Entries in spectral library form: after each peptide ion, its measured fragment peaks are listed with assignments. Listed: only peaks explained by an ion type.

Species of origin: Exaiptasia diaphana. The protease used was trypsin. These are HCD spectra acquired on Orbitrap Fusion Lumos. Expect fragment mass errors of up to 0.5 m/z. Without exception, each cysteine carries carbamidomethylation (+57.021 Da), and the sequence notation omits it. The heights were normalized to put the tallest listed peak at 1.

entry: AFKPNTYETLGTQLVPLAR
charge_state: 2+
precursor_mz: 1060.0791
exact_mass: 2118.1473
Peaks
[456.35,1.00] [y4]; [954.62,0.71] [y9]; [1168.75,0.59] [y11]; [951.30,0.58] [y17 2+]; [1297.79,0.42] [y12]
[955.57,0.33] [y9 isotope]; [1067.70,0.32] [y10]; [1169.78,0.28] [y11 isotope]; [457.29,0.27] [y4 isotope]; [1051.43,0.23] [p-H2O 2+]
[1460.89,0.22] [y13]; [1298.82,0.22] [y12 isotope]; [1773.04,0.21] [y16]; [897.56,0.20] [y8]; [1068.69,0.19] [y10 isotope]
[525.38,0.19] [y10-H2O 2+]; [439.29,0.17] [y4-NH3]; [555.37,0.17] [y5]; [120.13,0.16] [Imm-F]; [191.18,0.16] [a2]
[1774.04,0.16] [y16 isotope]; [175.19,0.16] [y1]; [796.62,0.14] [y7]; [668.44,0.14] [y6]; [136.07,0.12] [Imm-Y]
[1461.92,0.12] [y13 isotope]; [659.37,0.10] [b6]; [444.25,0.10] [b4]
ID confidence: near certain, 99%

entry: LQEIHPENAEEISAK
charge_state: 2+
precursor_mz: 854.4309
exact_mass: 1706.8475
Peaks
[1087.57,1.00] [y10]; [1088.56,0.70] [y10 isotope]; [371.22,0.66] [b3]; [242.23,0.46] [b2]; [129.17,0.39] [y1-H2O]
[621.42,0.35] [b5]; [593.39,0.32] [a5]; [305.25,0.32] [y3]; [1224.63,0.22] [y11]; [147.21,0.22] [y1]
[218.18,0.18] [y2]; [1290.71,0.18] [b11]; [372.15,0.18] [b3 isotope]; [1291.68,0.17] [b11 isotope]; [484.34,0.16] [b4]
[1225.64,0.15] [y11 isotope]; [418.31,0.14] [y4]; [1161.64,0.14] [b10]; [622.45,0.14] [b5 isotope]; [604.47,0.12] [b5-NH3]
[1206.64,0.11] [y11-H2O]; [354.13,0.11] [b3-NH3]; [1162.62,0.11] [b10 isotope]; [547.32,0.11] [y5]; [861.48,0.10] [y8]
[990.65,0.10] [y9]; [225.15,0.09] [b2-NH3]; [612.85,0.09] [y11 2+]; [110.24,0.09] [Imm-H]; [1032.54,0.08] [b9]
ID confidence: near certain, 99%

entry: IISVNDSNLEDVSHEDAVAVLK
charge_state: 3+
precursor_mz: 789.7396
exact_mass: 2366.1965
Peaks
[199.20,1.00] [a2]; [227.19,0.36] [b2]; [863.73,0.31] [y16 2+]; [1070.93,0.28] [y20 2+]; [977.93,0.27] [y18 2+]
[260.25,0.26] [y2]; [1068.60,0.25] [y10]; [296.28,0.22] [b3-H2O]; [129.18,0.21] [y1-H2O]; [147.15,0.18] [y1]
[1069.60,0.17] [y10 isotope]; [969.70,0.16] [b18 2+]; [430.34,0.16] [y4]; [314.25,0.16] [b3]; [1167.66,0.15] [y11]
[1282.73,0.15] [y12]; [981.59,0.15] [y9]; [706.64,0.13] [y13 2+]; [1027.69,0.12] [y19 2+]; [1283.71,0.11] [y12 isotope]
[600.50,0.11] [y6]; [844.47,0.11] [y8]; [1411.76,0.10] [y13]; [1412.78,0.10] [y13 isotope]; [359.39,0.09] [y3]
[825.37,0.09] [b8-H2O]; [715.52,0.09] [y7]; [1168.66,0.08] [y11 isotope]
ID confidence: near certain, 99%

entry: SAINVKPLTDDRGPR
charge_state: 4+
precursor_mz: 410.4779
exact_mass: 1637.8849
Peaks
[514.04,1.00] [y9 2+]; [131.14,0.48] [a2]; [300.87,0.44] [y5 2+]; [157.13,0.36] [y1-H2O]; [175.19,0.36] [y1]
[578.06,0.31] [y10 2+ or b11 2+]; [684.55,0.20] [y12 2+ or b13 2+]; [627.56,0.17] [y11 2+]; [243.22,0.15] [y4 2+ or b5 2+]; [159.07,0.15] [b2]
[494.55,0.10] [y13 3+]; [465.51,0.08] [y8 2+]; [329.24,0.07] [y3]; [799.44,0.07] [y7-NH3]; [141.08,0.07] [b2-H2O]
ID confidence: near certain, 99%

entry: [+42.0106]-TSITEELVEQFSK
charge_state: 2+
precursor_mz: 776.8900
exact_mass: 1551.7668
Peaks
[1209.66,1.00] [y10]; [638.40,0.73] [y5]; [737.45,0.65] [y6]; [979.60,0.59] [y8]; [427.33,0.52] [b4-H2O]
[850.52,0.51] [y7]; [445.33,0.49] [b4]; [1108.62,0.49] [y9]; [1210.65,0.47] [y10 isotope]; [326.28,0.47] [b3-H2O]
[556.33,0.43] [b5-H2O]; [703.37,0.43] [b6]; [381.28,0.42] [y3]; [213.20,0.42] [b2-H2O]; [344.25,0.42] [b3]
[509.34,0.40] [y4]; [234.25,0.33] [y2]; [316.27,0.27] [a3]; [492.31,0.27] [y4-NH3]; [231.19,0.24] [b2]
[980.59,0.24] [y8 isotope]; [1109.61,0.23] [y9 isotope]; [851.52,0.21] [y7 isotope]; [491.30,0.20] [y4-H2O]; [738.49,0.20] [y6 isotope]
[120.19,0.19] [Imm-F]; [147.20,0.19] [y1]; [816.43,0.18] [b7]; [639.41,0.18] [y5 isotope]; [620.43,0.18] [y5-H2O]
[574.27,0.16] [b5]; [129.20,0.15] [y1-H2O]; [961.53,0.14] [y8-H2O]; [1090.61,0.12] [y9-H2O]; [704.33,0.11] [b6 isotope]
[685.43,0.11] [b6-H2O]; [1192.62,0.10] [y10-NH3]; [510.34,0.10] [y4 isotope]; [446.23,0.10] [b4 isotope]
ID confidence: near certain, 99%